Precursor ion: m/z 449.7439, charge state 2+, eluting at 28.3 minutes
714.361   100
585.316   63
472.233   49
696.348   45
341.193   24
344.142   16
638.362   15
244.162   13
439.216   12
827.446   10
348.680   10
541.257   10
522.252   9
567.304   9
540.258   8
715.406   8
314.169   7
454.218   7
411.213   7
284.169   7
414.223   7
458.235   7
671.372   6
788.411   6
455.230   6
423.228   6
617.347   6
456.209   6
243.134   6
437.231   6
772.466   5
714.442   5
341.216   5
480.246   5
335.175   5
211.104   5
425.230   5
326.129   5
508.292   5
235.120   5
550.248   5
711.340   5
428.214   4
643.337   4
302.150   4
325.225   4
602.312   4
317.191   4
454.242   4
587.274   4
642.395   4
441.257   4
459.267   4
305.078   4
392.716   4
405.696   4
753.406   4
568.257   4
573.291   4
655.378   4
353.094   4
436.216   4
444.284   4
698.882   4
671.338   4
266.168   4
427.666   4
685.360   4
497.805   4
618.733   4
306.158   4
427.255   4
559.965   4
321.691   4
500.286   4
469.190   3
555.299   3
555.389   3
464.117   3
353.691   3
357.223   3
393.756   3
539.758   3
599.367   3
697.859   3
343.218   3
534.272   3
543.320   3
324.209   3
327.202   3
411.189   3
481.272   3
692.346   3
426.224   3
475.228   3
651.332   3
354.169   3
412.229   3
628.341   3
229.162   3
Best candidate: ALEIMGHK (prob. 0.99)
PTMs: none | Formula: C39H67N11O11S | Monoisotopic mass: 897.4742 Da | Error: -1.1 ppm | Bond coverage: 6 of 7 | Observed mass: 897.473 Da
Marked peaks: {"714.361": "y(6)", "585.316": "y(5)", "472.233": "y(4)", "696.348": "y(6)-H2O", "341.193": "y(3)", "827.446": "y(7)", "348.680": "y(6)-H2O++", "314.169": "b(3)", "284.169": "y(2)", "414.223": "y(7)++", "243.134": "int LE", "326.129": "int MGH", "427.255": "b(4)"}

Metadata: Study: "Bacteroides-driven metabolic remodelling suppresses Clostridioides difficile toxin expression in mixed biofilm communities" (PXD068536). Origin (species): Phocaeicola dorei CL02T00C15. Recorded for this sample: strain: CL02T00C15; medium: SAB+ broth. Proteolysis: trypsin. Data were collected on timsTOF Pro.